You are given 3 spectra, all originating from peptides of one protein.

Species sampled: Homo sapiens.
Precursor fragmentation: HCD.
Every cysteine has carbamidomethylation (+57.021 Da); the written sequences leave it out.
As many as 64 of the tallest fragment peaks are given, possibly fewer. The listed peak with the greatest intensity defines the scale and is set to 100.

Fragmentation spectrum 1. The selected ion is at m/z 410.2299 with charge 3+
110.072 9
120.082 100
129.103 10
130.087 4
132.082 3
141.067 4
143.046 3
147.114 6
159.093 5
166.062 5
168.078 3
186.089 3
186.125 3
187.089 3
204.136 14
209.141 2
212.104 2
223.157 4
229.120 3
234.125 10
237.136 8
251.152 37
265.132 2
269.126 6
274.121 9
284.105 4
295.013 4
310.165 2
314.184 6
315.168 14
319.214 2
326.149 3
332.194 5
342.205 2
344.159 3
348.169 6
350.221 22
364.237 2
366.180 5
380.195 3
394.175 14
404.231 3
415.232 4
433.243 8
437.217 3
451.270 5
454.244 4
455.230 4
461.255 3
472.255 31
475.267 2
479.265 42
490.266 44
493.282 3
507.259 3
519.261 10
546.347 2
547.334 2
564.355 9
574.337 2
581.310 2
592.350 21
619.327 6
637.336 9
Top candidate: LHVEIFGTQGK
ID confidence: 99%
Alternatives: n/a
Peaks accounted for:
y1	147.114
y2	204.136
y3	332.194
y4	433.243
y5	490.266
y6	637.336
b2	251.152
b3	350.221
b4	479.265
b5	592.350
y1-H2O	129.103
y1-NH3	130.087
y2-H2O	186.125
y3-H2O	314.184
y3-NH3	315.168
y4-H2O	415.232
y5-H2O	472.255
y6-H2O	619.327
y6-H2O^2+	310.165
b4-H2O	461.255
b5-H2O	574.337
a2	223.157
a4	451.270
a5	564.355
precursor-H2O^3+	404.231
internal QG	186.089
internal HV-CO	209.141
internal VE	229.120
internal HV	237.136
internal VEI	342.205
internal GTQG	344.159
internal HVE-H2O	348.169
internal HVE	366.180
imm H	110.072
imm F	120.082

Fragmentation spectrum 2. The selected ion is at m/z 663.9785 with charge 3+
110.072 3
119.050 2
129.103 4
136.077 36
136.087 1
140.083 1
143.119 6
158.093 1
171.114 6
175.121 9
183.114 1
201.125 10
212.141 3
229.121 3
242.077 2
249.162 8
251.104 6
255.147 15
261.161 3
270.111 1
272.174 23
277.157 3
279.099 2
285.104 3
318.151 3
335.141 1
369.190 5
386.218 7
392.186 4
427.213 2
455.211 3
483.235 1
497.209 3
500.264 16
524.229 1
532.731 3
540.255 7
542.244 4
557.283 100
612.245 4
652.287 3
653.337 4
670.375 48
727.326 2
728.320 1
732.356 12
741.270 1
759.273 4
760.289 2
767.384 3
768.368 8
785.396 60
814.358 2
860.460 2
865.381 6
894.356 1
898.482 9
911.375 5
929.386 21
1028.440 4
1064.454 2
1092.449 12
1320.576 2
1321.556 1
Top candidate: AVM[+15.9949]HSQGSDYLDIGNNPR
ID confidence: 99%
Alternatives: n/a
Peaks accounted for:
y1	175.121
y2	272.174
y3	386.218
y4	500.264
y5	557.283
y6	670.375
y7	785.396
y8	898.482
y14^2+	768.368
b2	171.114
b3	318.151
b4	455.211
b5	542.244
b7	727.326
b8	814.358
b9	929.386
b10	1092.449
b12	1320.576
y1-NH3	158.093
y2-NH3	255.147
y3-NH3	369.190
y4-NH3	483.235
y5-NH3	540.255
y6-NH3	653.337
y7-H2O	767.384
b5-H2O	524.229
b6-H2O	652.287
b9-CH4SO	865.381
b9-H2O	911.375
a2	143.119
a4	427.213
a10	1064.454
internal LD-CO	201.125
internal LD	229.121
internal YL-CO	249.162
internal DY-CO	251.104
internal YL	277.157
internal DY	279.099
internal M[+15.9949]H	285.104
internal DYL	392.186
imm H	110.072
imm Y	136.077

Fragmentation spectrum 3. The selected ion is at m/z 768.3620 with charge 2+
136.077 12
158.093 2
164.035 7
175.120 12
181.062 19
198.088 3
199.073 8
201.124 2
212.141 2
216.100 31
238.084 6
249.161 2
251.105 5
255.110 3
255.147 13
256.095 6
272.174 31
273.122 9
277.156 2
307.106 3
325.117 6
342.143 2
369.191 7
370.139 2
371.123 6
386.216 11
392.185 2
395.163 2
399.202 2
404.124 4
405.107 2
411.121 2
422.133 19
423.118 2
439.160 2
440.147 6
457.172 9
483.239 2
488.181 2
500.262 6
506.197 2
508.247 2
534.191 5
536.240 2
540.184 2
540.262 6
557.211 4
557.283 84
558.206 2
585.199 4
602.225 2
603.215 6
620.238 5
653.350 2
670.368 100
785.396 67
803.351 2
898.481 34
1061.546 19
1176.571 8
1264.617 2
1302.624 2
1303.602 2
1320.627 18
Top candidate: SQGSDYLDIGNNPR
ID confidence: 99%
Alternatives: n/a
Peaks accounted for:
y1	175.120
y2	272.174
y3	386.216
y4	500.262
y5	557.283
y6	670.368
y7	785.396
y8	898.481
y9	1061.546
y10	1176.571
y12	1320.627
b2	216.100
b3	273.122
y1-NH3	158.093
y2-NH3	255.147
y3-NH3	369.191
y4-NH3	483.239
y5-NH3	540.262
y12-H2O	1302.624
y12-NH3	1303.602
b2-H2O	198.088
b2-NH3	199.073
b3-H2O	255.110
b3-NH3	256.095
b4-H2O	342.143
b5-H2O	457.172
b6-H2O	620.238
internal YL-CO	249.161
internal YL	277.156
internal DYL	392.185
internal IGNN	399.202
imm Y	136.077

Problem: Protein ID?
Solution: Activin receptor type-1-like (ACVRL1, P37023).

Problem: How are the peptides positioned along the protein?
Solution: LHVEIFGTQGK (313-323), AVMHSQGSDYLDIGNNPR (352-369), SQGSDYLDIGNNPR (356-369).

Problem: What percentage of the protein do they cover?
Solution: 6% (29 of 503 residues).